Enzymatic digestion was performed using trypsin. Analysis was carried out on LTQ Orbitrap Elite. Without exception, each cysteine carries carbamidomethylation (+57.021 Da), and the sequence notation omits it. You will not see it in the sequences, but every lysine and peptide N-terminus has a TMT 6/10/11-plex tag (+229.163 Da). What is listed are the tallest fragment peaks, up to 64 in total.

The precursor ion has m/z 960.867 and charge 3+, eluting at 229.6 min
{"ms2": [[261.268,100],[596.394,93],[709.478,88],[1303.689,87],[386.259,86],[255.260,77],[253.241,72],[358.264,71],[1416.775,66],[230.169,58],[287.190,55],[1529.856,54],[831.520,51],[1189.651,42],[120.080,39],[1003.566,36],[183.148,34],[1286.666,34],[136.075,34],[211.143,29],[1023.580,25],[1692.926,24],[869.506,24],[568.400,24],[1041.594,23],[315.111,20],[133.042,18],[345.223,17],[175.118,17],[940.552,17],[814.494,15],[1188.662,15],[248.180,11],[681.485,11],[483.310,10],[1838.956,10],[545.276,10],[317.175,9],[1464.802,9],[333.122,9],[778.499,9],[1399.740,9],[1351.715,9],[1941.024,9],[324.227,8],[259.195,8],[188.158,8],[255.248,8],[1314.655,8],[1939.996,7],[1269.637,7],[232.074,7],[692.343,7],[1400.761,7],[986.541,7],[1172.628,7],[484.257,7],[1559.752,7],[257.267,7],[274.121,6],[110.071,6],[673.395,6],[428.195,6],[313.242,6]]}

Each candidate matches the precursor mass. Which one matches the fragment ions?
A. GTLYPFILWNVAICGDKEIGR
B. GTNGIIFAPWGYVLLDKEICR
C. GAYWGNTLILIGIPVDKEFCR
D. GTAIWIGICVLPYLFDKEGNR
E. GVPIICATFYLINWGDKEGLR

Which one? E, GVPIICATFYLINWGDKEGLR.

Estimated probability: 99%
Assignments:
- imm(F), 120.080
- imm(C(cam)), 133.042
- imm(Y), 136.075
- y1, 175.118
- internal PI-CO, 183.148
- internal PI, 211.143
- tag ion, 230.169
- internal CA, 232.074
- a1, 259.195
- internal IC, 274.121
- b1, 287.190
- internal CAT-H2O, 315.111
- internal PII, 324.227
- internal CAT, 333.122
- y3, 345.223
- a2, 358.264
- b2, 386.259
- b3, 483.310
- internal PIIC, 484.257
- a4, 568.400
- b4, 596.394
- a5, 681.485
- b5, 709.478
- y5-NH3, 814.494
- y5, 831.520
- b6, 869.506
- b7, 940.552
- y7-NH3, 986.541
- y7, 1003.566
- b8-H2O, 1023.580
- b8, 1041.594
- y8-NH3, 1172.628
- b9, 1188.662
- y8, 1189.651
- y9-NH3, 1286.666
- y9, 1303.689
- b10, 1351.715
- y10-NH3, 1399.740
- y10, 1416.775
- b11, 1464.802
- y11, 1529.856
- y12, 1692.926
- y14, 1941.024